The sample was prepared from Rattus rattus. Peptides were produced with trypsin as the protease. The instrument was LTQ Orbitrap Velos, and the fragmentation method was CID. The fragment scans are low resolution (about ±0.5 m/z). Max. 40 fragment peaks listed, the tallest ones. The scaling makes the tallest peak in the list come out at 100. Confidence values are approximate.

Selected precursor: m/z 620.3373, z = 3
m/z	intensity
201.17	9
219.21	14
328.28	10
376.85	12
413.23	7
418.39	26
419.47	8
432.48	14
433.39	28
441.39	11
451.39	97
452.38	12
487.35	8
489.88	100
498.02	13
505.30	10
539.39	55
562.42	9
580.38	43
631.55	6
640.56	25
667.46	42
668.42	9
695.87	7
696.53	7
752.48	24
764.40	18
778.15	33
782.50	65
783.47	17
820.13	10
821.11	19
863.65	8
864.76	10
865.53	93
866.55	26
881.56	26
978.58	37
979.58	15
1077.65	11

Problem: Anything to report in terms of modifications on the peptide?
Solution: Yes, an iTRAQ 8-plex tag on the N-terminus, oxidation on M2 and an iTRAQ 8-plex tag on K11.

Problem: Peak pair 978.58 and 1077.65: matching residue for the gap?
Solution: The gap amounts to 99.07; the matching residue is valine (V) at residue mass 99.07.

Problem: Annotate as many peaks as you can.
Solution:
  451.39 y1 +K[iTRAQ8plex]
  580.38 y2 +E
  667.46 y3 +S
  782.50 y4 +D
  881.56 y5 +V
  441.39 y5 2+
  498.02 y6 2+ +I
  752.48 b4
  376.85 b4 2+
  865.53 b5 +I
  978.58 b6 +I
  489.88 b6 2+
  1077.65 b7 +V
  539.39 b7 2+
  640.56 b9 2+ +DS
  562.42 y2-H2O
  764.40 y4-H2O
  432.48 y5-H2O 2+
  631.55 b9-H2O 2+
  695.87 b10-H2O 2+
  433.39 b5 2+ or y1-H2O
  452.38 y1 M+1
  668.42 y3 M+1
  783.47 y4 M+1
  866.55 b5 M+1
  979.58 b6 M+1

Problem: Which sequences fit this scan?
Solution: [iTRAQ8plex]-NM[Oxidation]DAIIVDSEK[iTRAQ8plex], 99%

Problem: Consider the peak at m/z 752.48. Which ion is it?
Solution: m/z 752.48 represents b4, namely the first 4 residues (NMDA), charge 1+.

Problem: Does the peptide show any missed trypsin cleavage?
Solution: None.

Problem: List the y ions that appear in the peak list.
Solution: y1, y2, y3, y4, y5 and y6.

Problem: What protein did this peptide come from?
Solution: Structural maintenance of chromosomes protein 1A (Smc1a, Q9Z1M9, Rattus norvegicus), residues 541 to 551 (not unique: other genes encoding it, 1).